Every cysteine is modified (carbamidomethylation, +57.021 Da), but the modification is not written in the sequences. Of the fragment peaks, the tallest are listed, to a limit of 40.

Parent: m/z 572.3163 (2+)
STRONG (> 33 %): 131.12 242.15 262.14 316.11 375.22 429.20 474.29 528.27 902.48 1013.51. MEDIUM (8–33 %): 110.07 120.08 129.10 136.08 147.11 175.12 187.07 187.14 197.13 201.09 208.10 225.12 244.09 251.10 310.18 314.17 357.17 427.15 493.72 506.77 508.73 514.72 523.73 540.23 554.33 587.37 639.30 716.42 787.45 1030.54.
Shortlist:
1) IQDAEIVLDK | 99%
Calculated monoisotopic mass: 1142.6183 Da
Mass error: -0.2 ppm
Share of listed intensity explained: 70%
Bonds covered: 9 of 9
Observed mass: 1142.618 Da
Stretches of unproven order: none
Fragment assignments: 129.10 [y1-H2O], 147.11 [y1], 187.07 [int DA], 201.09 [int AE], 225.12 [b2-NH3], 242.15 [b2], 244.09 [int QD], 262.14 [y2], 314.17 [int AEI], 316.11 [int DAE], 357.17 [b3], 375.22 [y3], 429.20 [int DAEI], 474.29 [y4], 506.77 [y9-H2O(2+)], 540.23 [b5-NH3], 587.37 [y5], 716.42 [y6], 787.45 [y7], 902.48 [y8], 1013.51 [y9-NH3], 1030.54 [y9]

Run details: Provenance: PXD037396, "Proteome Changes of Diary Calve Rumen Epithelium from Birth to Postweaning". Origin (species): Bos taurus. Recorded for this sample: strain: Holstein; material: rumen epithelium. The proteins were cleaved with trypsin. Fragmentation was carried out by HCD, with Q Exactive HF as the instrument.